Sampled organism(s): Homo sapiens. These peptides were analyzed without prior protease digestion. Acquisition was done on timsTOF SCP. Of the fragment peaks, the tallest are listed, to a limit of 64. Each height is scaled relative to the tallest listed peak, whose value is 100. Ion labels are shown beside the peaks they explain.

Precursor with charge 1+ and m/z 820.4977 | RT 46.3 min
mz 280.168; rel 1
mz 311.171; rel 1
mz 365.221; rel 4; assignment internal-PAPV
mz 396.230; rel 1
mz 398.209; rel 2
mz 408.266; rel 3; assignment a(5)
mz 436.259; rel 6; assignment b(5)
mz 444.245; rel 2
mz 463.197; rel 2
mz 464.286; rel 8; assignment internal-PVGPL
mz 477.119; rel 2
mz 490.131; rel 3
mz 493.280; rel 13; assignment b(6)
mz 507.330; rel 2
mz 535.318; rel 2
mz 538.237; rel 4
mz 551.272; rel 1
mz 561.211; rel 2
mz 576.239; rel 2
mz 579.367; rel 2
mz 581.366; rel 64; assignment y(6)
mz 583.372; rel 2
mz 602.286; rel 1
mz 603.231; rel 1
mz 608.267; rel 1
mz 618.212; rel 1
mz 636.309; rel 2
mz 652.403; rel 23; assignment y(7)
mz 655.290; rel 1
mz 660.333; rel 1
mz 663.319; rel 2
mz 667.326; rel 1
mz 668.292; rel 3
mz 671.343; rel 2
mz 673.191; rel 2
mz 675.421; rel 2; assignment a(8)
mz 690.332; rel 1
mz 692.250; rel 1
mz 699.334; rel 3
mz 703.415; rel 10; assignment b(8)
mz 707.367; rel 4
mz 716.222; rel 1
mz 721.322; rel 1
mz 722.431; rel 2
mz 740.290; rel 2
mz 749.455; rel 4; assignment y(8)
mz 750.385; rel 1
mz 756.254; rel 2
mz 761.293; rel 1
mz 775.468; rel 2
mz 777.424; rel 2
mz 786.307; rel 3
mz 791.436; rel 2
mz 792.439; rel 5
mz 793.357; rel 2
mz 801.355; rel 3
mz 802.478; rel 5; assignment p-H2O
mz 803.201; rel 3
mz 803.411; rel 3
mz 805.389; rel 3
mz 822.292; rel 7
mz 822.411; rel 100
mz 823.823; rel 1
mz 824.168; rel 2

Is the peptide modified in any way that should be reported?
No.

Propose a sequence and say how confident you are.
APAPVGPLV, 99%

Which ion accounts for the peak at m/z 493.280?
It is b(6) at m/z 493.280: the first 6 residues (APAPVG), charge 1+.

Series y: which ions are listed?
y6, y7 and y8.